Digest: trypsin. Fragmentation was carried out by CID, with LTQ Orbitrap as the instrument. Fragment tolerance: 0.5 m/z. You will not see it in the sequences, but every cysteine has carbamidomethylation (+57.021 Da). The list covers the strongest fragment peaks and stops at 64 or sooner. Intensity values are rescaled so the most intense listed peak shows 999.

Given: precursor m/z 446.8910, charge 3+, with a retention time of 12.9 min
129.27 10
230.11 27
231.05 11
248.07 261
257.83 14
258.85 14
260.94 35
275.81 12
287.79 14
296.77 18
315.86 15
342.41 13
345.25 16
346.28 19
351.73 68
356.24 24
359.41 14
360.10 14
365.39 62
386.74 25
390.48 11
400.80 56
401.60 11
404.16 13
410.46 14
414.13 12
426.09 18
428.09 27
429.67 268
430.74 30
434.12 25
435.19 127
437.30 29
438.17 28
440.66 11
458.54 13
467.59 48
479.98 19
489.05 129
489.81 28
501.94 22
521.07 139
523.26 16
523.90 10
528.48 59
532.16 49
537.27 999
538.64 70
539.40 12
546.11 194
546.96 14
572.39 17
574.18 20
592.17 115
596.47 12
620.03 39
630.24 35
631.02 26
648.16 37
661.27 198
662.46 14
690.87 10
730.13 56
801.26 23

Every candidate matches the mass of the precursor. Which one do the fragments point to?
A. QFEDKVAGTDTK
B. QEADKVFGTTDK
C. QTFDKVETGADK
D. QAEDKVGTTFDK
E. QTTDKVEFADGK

Candidate A, QFEDKVAGTDTK.

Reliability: 0.99
Assigned peaks:
mz,ion
230.11,y2-H2O
248.07,y2
429.67,b8-NH3^2 or b8-H2O^2
467.59,y9^2
489.05,b9^2
521.07,y5
532.16,y10^2
537.27,b10-H2O^2
546.11,b10^2
592.17,y6
630.24,b5-H2O
648.16,b5